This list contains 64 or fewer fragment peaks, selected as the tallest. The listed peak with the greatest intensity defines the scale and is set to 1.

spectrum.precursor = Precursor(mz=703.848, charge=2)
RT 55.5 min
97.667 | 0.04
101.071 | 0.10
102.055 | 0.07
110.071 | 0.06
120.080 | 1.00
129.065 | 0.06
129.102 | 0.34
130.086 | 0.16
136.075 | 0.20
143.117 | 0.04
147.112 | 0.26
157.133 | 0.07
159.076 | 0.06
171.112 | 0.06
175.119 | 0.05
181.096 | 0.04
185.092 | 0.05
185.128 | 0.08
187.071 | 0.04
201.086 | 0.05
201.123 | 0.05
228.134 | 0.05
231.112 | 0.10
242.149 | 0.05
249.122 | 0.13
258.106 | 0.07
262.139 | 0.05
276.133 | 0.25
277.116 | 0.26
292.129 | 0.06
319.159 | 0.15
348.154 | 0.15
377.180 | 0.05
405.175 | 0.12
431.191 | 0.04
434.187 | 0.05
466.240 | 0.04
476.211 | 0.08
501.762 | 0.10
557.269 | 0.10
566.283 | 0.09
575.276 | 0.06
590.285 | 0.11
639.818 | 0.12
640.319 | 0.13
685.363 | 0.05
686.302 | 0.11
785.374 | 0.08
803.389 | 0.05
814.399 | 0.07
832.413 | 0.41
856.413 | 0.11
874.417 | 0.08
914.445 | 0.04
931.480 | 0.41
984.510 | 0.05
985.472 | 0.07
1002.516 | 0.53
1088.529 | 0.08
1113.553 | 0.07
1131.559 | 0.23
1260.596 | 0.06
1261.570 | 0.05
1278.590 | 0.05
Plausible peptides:
1. GAFEAVELRDGDK	99%
Formula: C60H95N17O22
Matched intensity: 77%
Bond coverage: 10 of 12
Observed mass: 1405.681 Da
Assignments:
97.667 | 0.04 "?"
101.071 | 0.10 "a2"
102.055 | 0.07 "immonium E"
110.071 | 0.06 "?"
120.080 | 1.00 "immonium F"
129.065 | 0.06 "b2"
129.102 | 0.34 "y1-18"
130.086 | 0.16 "y1-17"
136.075 | 0.20 "?"
143.117 | 0.04 "AV-28 internal"
147.112 | 0.26 "y1"
157.133 | 0.07 "?"
159.076 | 0.06 "?"
171.112 | 0.06 "AV internal"
175.119 | 0.05 "?"
181.096 | 0.04 "?"
185.092 | 0.05 "?"
185.128 | 0.08 "?"
187.071 | 0.04 "?"
201.086 | 0.05 "EA internal"
201.123 | 0.05 "?"
228.134 | 0.05 "?"
231.112 | 0.10 "?"
242.149 | 0.05 "?"
249.122 | 0.13 "FE-28 internal"
258.106 | 0.07 "?"
262.139 | 0.05 "y2"
276.133 | 0.25 "b3"
277.116 | 0.26 "FE internal"
292.129 | 0.06 "?"
319.159 | 0.15 "y3"
348.154 | 0.15 "AFE internal"
377.180 | 0.05 "a4"
405.175 | 0.12 "b4"
431.191 | 0.04 "?"
434.187 | 0.05 "y4"
466.240 | 0.04 "y8^2"
476.211 | 0.08 "b5"
501.762 | 0.10 "y9^2"
557.269 | 0.10 "b6-18"
566.283 | 0.09 "y10^2"
575.276 | 0.06 "b6"
590.285 | 0.11 "y5"
639.818 | 0.12 "y11^2"
640.319 | 0.13 "y11^2 isotope"
685.363 | 0.05 "y6-18"
686.302 | 0.11 "?"
785.374 | 0.08 "?"
803.389 | 0.05 "?"
814.399 | 0.07 "y7-18"
832.413 | 0.41 "y7"
856.413 | 0.11 "?"
874.417 | 0.08 "?"
914.445 | 0.04 "y8-17"
931.480 | 0.41 "y8"
984.510 | 0.05 "y9-18"
985.472 | 0.07 "?"
1002.516 | 0.53 "y9"
1088.529 | 0.08 "b10"
1113.553 | 0.07 "y10-18"
1131.559 | 0.23 "y10"
1260.596 | 0.06 "?"
1261.570 | 0.05 "?"
1278.590 | 0.05 "?"

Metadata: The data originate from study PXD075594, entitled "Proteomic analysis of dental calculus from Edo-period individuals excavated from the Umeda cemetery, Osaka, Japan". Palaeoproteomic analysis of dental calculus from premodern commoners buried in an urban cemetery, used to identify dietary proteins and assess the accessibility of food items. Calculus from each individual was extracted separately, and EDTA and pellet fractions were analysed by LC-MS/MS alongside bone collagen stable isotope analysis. Protease for the digest: trypsin. Acquired on Q Exactive Plus with HCD.